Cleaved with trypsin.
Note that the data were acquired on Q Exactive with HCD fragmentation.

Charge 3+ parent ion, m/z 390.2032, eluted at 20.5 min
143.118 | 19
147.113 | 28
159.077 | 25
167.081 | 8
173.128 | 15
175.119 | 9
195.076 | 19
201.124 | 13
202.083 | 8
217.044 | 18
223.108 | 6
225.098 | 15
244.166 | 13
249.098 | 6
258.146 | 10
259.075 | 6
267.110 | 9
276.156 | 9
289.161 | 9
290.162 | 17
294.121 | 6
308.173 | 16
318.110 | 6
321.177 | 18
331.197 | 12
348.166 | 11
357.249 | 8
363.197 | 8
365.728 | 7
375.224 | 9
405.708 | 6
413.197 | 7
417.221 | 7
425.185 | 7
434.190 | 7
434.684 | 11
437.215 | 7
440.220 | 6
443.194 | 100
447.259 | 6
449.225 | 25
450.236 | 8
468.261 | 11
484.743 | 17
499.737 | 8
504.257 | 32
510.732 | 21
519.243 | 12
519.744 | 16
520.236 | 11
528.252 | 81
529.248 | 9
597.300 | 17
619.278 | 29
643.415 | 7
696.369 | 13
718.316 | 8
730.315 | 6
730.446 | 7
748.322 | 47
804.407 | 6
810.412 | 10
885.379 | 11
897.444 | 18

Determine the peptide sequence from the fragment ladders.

The precursor at m/z 390.2032, charge 3+, has a neutral mass of 1167.588 Da.

y ions read from the C-terminal end; the starting point is water plus a proton (19.018):
y1 147.113: +128.095 = K
y2 244.166: +97.053 = P
y3 331.197: +87.031 = S
y4 468.261: +137.064 = H
y5 597.300: +129.039 = E
y6 696.369: +99.069 = V
y7 810.412: +114.043 = N
y8 897.444: +87.032 = S
From the last y ion to the whole peptide (MH+): 271.15 = a gap, left open

Putting the steps together: <gap 271.15>SNVEHSPK. This is not a full sequence.

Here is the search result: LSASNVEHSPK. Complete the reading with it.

271.15: LSA, 271.153 by calculation
Its calculated mass is 1167.588 Da, and the precursor gives 1167.588.

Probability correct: 99%
Explained peaks: 147.11 is y1+ +K; 244.17 is y2+ +P; 331.20 is y3+ +S; 468.26 is y4+ +H; 597.30 is y5+ +E; 696.37 is y6+ +V; 810.41 is y7+ +N; 405.71 is y7++; 897.44 is y8+ +S; 449.23 is y8++; 484.74 is y9++ +A; 201.12 is b2+ +LS; 440.22 is y8-H2O++; 519.74 is y10-NH3++; 173.13 is a2+